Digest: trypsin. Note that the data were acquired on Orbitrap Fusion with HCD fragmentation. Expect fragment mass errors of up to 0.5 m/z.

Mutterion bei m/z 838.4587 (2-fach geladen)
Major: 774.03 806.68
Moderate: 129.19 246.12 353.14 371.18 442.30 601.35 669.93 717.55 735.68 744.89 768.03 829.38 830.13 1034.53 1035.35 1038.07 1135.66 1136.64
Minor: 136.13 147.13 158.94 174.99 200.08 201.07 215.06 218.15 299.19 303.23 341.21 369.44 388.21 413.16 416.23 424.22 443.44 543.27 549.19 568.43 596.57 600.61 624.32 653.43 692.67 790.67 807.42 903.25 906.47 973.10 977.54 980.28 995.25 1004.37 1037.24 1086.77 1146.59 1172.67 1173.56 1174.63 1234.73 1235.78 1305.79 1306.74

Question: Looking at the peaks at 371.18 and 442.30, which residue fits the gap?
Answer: Delta = 71.12; match: alanine (A) (residue mass 71.04).

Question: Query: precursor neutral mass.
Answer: Take the m/z, subtract 1.00728, multiply what remains by 2, and you get 1674.903 Da.

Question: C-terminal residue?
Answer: Lysine [K].

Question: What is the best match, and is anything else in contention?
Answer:
#1 EIQAVTGNSQVFVRK, probability 99%

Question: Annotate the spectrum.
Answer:
147.13,y1
303.23,y2
977.54,y8
1034.53,y9
1135.66,y10
1234.73,y11
1305.79,y12
653.43,y12^2
717.55,y13^2
774.03,y14^2
371.18,b3
442.30,b4
129.19,y1-H2O
353.14,b3-H2O
424.22,b4-H2O
624.32,b6-H2O
443.44,b4+i
1136.64,y10+i
1306.74,y12+i

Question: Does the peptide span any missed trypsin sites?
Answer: Yes; the enzyme missed 1, after R14.